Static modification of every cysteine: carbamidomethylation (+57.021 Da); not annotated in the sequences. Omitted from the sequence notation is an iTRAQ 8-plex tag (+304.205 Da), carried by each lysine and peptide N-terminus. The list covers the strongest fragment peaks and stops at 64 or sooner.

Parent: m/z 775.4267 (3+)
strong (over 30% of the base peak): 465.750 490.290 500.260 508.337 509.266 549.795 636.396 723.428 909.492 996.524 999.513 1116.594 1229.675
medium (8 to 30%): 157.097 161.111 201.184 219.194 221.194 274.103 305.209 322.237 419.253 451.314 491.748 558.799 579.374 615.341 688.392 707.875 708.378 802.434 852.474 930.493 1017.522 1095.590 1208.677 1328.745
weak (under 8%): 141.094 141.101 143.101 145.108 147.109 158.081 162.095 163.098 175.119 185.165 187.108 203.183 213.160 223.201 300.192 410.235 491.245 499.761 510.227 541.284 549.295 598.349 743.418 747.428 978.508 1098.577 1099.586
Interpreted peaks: y1 +K 451.314 | y2 +G 508.337 | y3 +A 579.374 | y4 +G 636.396 | y5 +S 723.428 | y6 +E 852.474 | y7 +G 909.492 | y8 +S 996.524 | y9 +V 1095.590 | y10 +L 1208.677 | b1 +N 419.253 | b2 +A 490.290 | b4 +PT 688.392 | b5 +N 802.434 | b6 +Q 930.493 | b7 +S 1017.522 | b8 +V 1116.594 | b9 +L 1229.675 | b10 +V 1328.745 | y8-H2O 978.508 | b7-H2O 999.513 | b8-H2O 1098.577 | VL-CO internal 185.165 | SV internal 187.108 | VL internal 213.160 | SGE internal 274.103 | SVL internal 300.192 | cleaved tag 305.209 | b8-H2O M+1 1099.586
Possible identities:
- NAPTNQSVLVSGESGAGK [99%]
Molecular formula: C84[13C]14H166N28[15N]2O34; Theoretical neutral mass: 2323.2593 Da; Intensity explained: 56%; Cleavages seen: 16 of 17; Taxon: Phaeodactylum tricornutum; Residues the ladder does not order: P3-T4

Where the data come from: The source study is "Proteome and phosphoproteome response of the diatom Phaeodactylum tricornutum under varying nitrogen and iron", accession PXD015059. Sampled organism(s): Phaeodactylum tricornutum. Recorded for this sample: material: cells. The protein sample was treated with trypsin for digestion. Measurements were performed with LTQ Orbitrap Velos as the instrument.